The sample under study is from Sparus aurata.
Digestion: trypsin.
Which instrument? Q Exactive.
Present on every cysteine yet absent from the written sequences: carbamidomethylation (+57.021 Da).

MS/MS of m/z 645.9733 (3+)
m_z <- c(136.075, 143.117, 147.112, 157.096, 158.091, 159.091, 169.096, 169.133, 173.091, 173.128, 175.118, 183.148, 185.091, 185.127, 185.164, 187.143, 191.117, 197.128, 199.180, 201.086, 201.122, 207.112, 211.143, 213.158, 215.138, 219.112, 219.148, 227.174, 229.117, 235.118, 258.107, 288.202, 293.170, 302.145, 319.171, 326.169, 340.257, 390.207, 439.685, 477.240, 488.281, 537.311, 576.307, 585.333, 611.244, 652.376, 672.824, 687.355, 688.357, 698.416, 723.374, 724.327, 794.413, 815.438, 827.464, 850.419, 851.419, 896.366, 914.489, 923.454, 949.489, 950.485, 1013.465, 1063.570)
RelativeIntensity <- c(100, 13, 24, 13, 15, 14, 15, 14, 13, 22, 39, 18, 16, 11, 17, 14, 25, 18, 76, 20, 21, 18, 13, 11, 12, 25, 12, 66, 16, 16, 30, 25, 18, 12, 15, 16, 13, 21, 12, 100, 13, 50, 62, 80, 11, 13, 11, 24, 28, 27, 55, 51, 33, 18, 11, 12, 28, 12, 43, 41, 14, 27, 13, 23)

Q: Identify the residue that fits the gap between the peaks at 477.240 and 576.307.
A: Gap: 99.067 | Match: valine (V) | Residue mass: 99.068

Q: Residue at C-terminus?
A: Arginine, written R.

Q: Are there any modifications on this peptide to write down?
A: No, nothing to report.

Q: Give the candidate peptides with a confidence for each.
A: FAGGDYTTTVEAFVSASGR
Conf.: near certain, 99%

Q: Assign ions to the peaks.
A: 136.075 immonium Y; 158.091 y1-NH3; 175.118 y1; 191.117 a2; 219.112 b2; 302.145 y3-NH3; 319.171 y3; 390.207 y4; 477.240 y5; 576.307 y6; 611.244 b6; 723.374 y7; 794.413 y8; 896.366 b9-H2O; 923.454 y9

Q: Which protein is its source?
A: Bifunctional glutamate/proline--tRNA ligase (EPRS1, A0A671YUF6), residues 1379 to 1397.

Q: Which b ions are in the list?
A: b2 and b6.